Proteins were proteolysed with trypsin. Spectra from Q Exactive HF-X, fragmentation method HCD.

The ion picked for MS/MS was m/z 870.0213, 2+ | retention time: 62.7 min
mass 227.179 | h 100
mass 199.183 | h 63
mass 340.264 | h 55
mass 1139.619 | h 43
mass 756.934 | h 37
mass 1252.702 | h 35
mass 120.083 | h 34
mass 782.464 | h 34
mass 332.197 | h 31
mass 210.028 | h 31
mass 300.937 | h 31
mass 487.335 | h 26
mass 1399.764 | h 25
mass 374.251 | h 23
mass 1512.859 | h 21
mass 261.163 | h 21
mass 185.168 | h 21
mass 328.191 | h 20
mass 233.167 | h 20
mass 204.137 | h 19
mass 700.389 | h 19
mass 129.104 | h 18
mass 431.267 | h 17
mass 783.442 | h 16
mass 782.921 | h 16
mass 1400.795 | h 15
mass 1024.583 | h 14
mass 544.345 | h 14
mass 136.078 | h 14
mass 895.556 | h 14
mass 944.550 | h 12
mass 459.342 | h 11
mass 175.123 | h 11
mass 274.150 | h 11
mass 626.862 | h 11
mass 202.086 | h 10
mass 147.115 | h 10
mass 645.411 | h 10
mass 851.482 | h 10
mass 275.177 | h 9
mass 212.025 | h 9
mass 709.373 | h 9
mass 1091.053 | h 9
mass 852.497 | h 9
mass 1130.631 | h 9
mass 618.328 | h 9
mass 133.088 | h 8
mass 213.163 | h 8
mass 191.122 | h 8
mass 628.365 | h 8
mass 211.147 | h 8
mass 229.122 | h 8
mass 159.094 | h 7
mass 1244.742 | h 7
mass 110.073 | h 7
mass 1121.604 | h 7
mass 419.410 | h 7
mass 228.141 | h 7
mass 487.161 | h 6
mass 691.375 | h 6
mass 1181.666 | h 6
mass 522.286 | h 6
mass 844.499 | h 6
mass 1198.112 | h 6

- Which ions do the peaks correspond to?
  147.115 -> y1 +K, 204.137 -> y2 +G, 275.177 -> y3 +A, 332.197 -> y4 +G, 431.267 -> y5 +V, 544.345 -> y6 +I, 782.464 -> y8 +HT, 895.556 -> y9 +I, 1024.583 -> y10 +E, 1139.619 -> y11 +D, 1252.702 -> y12 +I, 626.862 -> y12++, 1399.764 -> y13 +F, 700.389 -> y13++, 1512.859 -> y14 +L, 756.934 -> y14++, 227.179 -> b2 +II, 340.264 -> b3 +L, 487.335 -> b4 +F, 844.499 -> b7 +IDE, 129.104 -> y1-H2O, 1121.604 -> y11-H2O, 199.183 -> a2, 459.342 -> a4, 185.168 -> int IV-CO, 213.163 -> int IV, 229.122 -> int ID, 233.167 -> int LF-CO, 261.163 -> int LF, 374.251 -> int ILF, 110.073 -> immonium H, 120.083 -> immonium F

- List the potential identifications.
  IILFIDEIHTIVGAGK, probability 0.99